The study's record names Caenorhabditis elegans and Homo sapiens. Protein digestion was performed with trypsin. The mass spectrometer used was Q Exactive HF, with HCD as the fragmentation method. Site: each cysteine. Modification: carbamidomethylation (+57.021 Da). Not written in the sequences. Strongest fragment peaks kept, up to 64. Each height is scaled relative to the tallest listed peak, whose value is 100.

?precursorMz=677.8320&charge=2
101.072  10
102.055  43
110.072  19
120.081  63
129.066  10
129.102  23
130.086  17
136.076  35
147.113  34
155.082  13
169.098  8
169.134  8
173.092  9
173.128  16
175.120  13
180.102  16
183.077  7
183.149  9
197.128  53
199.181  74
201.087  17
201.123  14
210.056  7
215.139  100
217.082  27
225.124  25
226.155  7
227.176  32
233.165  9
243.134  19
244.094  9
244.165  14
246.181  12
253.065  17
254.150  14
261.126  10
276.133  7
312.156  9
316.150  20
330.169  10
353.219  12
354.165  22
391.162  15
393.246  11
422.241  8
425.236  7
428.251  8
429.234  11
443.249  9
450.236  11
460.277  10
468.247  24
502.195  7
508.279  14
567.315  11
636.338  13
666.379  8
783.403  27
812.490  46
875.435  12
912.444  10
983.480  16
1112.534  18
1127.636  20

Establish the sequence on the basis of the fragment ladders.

The precursor sits at m/z 677.8320 with charge 2+, so the neutral mass is 1353.649 Da.

We read the y series from the C-terminus, starting from water plus a proton (19.018):
y1 147.113: +128.095 = K
y2 246.181: +99.068 = V
y3 393.246: +147.065 = F
y4 508.279: +115.033 = D
y5 636.338: +128.059 = Q
y6 783.403: +147.065 = F
y7 912.444: +129.041 = E
y8 983.480: +71.036 = A
y9 1112.534: +129.054 = E
Final y -> MH+: 242.12 = a gap, perhaps E + L/I, or K + N

Combined: [242.12 Da]EAEFQDFVK. These steps give only the mass of each gap.

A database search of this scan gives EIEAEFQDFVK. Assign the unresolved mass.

242.12 Da is EI, whose residues add up to 242.127.
Its calculated mass is 1353.645 Da, and the precursor gives 1353.649.

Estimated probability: 99%
Explained peaks: Q immonium at 101.072; a1 at 102.055; F immonium at 120.081; y1-18 at 129.102; y1-17 at 130.086; y1 at 147.113; a2 at 215.139; b2-18 at 225.124; b2 at 243.134; y2 at 246.181; b3-18 at 354.165; internal FQD at 391.162; y3 at 393.246; y4 at 508.279; y5 at 636.338; y6 at 783.403; y7 at 912.444; y8 at 983.480; y9 at 1112.534